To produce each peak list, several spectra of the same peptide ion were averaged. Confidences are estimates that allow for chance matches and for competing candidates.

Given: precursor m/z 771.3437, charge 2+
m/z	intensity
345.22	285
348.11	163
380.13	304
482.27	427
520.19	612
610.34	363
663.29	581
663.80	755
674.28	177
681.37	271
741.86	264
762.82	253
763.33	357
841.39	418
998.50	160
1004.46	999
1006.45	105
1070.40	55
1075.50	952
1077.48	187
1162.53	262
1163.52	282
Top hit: TDYSAYC[Carbamidomethyl]AQHGIR
Confidence in the match: confident
Mods: carbamidomethylation on C7; Cleavages seen: 9 of 12; Order taken from the database: T1-D2, G11-R13
Peak annotations:
| m/z | ion |
|---|---|
| 345.22 | y3 |
| 380.13 | b3 |
| 482.27 | y4 |
| 520.19 | b5-H2O |
| 610.34 | y5 |
| 663.29 | y11^2+ |
| 663.80 | y11^2+ isotope |
| 681.37 | y6 |
| 762.82 | precursor-NH3^2+ |
| 763.33 | precursor-NH3^2+ isotope |
| 841.39 | y7 |
| 1004.46 | y8 |
| 1075.50 | y9 |
| 1162.53 | y10 |
| 1163.52 | y10 isotope |

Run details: The sample material stems from Zea mays. These are CID spectra.